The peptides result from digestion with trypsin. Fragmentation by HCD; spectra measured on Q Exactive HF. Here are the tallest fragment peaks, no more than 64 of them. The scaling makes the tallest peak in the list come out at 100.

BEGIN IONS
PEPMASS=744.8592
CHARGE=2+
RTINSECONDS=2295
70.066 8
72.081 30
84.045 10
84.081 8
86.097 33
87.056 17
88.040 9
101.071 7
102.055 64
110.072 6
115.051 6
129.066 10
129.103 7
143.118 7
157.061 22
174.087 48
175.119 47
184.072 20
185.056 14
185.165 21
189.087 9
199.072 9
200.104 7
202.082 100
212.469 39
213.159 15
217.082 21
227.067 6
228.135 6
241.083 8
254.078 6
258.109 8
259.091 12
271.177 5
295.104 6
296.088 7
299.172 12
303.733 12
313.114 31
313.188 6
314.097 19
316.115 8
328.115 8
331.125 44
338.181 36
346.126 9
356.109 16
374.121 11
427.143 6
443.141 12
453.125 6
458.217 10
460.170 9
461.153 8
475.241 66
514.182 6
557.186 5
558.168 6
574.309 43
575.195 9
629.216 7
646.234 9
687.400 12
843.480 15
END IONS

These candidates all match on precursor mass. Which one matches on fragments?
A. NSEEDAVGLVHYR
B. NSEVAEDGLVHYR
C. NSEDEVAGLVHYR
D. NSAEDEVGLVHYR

Result: A, NSEEDAVGLVHYR. In terms of matched b and y ions, the counts are 11 for A, 7 for B, 8 for C and 8 for D.

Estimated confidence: very strong
Fragment annotation: y1 (175.12), y2 (338.18), y3 (475.24), y4 (574.31), y5 (687.40), y7 (843.48), b2 (202.08), b3 (331.13), b4 (460.17), b5 (575.20), b6 (646.23), y3-NH3 (458.22), b2-H2O (184.07), b2-NH3 (185.06), b3-H2O (313.11), b3-NH3 (314.10), b4-NH3 (443.14), b5-H2O (557.19), b5-NH3 (558.17), a1 (87.06), a2 (174.09), internal LV-CO (185.17), internal SE-CO (189.09), internal SE-H2O (199.07), internal LV (213.16), internal SE (217.08), internal AVG (228.14), internal EE-H2O (241.08), internal EE (259.09), internal EDA (316.12), internal SEE-H2O (328.12), internal SEE (346.13), internal EED-H2O (356.11), internal EED (374.12), internal SEED (461.15), imm V (72.08), imm E-H2O (84.05), imm L/I (86.10), imm D (88.04), imm E (102.06), imm H (110.07)